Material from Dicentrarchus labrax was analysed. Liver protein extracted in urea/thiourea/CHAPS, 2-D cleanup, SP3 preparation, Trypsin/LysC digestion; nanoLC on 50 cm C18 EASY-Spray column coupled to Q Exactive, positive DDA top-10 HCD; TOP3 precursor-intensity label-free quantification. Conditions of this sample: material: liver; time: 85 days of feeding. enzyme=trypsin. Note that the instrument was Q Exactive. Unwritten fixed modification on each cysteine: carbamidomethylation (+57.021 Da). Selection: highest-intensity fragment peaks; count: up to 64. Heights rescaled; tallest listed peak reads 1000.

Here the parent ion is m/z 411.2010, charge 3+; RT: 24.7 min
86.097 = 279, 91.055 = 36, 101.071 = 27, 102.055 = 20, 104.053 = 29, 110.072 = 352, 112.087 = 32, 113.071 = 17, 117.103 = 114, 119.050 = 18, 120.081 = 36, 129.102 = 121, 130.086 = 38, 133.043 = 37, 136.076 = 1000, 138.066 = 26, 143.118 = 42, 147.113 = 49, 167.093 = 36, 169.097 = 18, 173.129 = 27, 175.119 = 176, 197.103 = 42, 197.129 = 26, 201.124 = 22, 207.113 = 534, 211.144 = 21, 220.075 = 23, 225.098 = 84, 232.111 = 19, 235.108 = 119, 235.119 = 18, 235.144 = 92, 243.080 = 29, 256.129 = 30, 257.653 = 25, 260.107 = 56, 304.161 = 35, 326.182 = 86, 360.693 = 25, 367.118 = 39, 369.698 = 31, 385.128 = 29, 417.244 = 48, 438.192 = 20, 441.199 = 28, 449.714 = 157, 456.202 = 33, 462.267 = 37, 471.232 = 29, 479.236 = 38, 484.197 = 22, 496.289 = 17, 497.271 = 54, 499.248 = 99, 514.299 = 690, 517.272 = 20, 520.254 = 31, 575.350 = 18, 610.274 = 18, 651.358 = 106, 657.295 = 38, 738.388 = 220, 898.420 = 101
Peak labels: y1 +R at 175.119, y2 +E at 304.161, y3 +L at 417.244, y4 +P at 514.299, y4^2 at 257.653, y5 +H at 651.358, y5^2 at 326.182, y6 +S at 738.388, y6^2 at 369.698, y7 +C at 898.420, y7^2 at 449.714, y8^2 +V at 499.248, b2 +AY at 235.108, y4-H2O at 496.289, y4-NH3 at 497.271, y6-H2O^2 at 360.693, y7-NH3^2 at 441.199, a2 at 207.113, int SH-CO at 197.103, int PL at 211.144, int SH at 225.098, int VC-CO at 232.111, int HP at 235.119, int VC at 260.107, int CSH-H2O at 367.118, int CSH at 385.128, int VCSH at 484.197, imm L/I at 86.097, imm E at 102.055, imm H at 110.072, imm R-NH3 at 112.087, imm C(cam) at 133.043, imm Y at 136.076
Putative peptide: AYVCSHPLER [99%]
Modified residues: only the fixed ones; Formula: C53H82N16O16S; Calculated monoisotopic mass: 1230.5815 Da; Precursor error: -0.3 ppm; From protein: Complex I assembly factor ACAD9, mitochondrial (acad9, A0A8C4E509); Organism: Dicentrarchus labrax; Measured neutral mass: 1230.581 Da